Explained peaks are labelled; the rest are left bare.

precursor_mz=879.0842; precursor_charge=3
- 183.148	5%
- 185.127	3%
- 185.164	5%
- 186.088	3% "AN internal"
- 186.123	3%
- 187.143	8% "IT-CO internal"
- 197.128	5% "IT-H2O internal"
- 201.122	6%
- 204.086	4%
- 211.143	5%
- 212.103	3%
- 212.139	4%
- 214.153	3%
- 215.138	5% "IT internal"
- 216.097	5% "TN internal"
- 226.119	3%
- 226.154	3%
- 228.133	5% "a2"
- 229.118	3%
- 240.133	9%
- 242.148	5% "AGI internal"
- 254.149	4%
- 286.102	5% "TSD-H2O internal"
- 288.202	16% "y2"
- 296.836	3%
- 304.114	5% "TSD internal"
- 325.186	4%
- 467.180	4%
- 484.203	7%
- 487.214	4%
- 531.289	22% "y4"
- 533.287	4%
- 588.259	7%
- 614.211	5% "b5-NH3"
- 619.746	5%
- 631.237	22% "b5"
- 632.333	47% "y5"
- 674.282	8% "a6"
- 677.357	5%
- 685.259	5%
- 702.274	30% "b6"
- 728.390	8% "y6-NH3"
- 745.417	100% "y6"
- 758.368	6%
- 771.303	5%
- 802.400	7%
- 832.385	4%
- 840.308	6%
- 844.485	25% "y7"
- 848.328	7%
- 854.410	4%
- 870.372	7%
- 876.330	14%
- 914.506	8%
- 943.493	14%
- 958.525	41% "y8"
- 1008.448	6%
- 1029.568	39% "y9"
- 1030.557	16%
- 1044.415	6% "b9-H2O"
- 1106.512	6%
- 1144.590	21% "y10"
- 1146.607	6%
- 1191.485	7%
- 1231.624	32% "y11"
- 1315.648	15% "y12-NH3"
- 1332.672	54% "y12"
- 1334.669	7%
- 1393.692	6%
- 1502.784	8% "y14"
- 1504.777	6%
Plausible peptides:
1. [Formyl]-LNEDMAC[Propionamide]SVAGITSDANVLTNELR	weak, 45%
Observed mass: 2634.231 Da

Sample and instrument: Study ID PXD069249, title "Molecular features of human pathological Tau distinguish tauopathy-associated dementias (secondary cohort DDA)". The sample under study is from Homo sapiens. Brain homogenised, sarkosyl-insoluble fraction isolated, FASP digestion with trypsin, C18 desalting; nanoLC (120 min gradient, C18) on Q Exactive, label-free DDA with HCD. The sample: material: brain tissue, Brodmann area 39; extract: sarkosyl-insoluble fraction; clinical group: progressive supranuclear palsy. The enzyme used for digestion was trypsin. How were the spectra acquired? On Q Exactive HF, using HCD.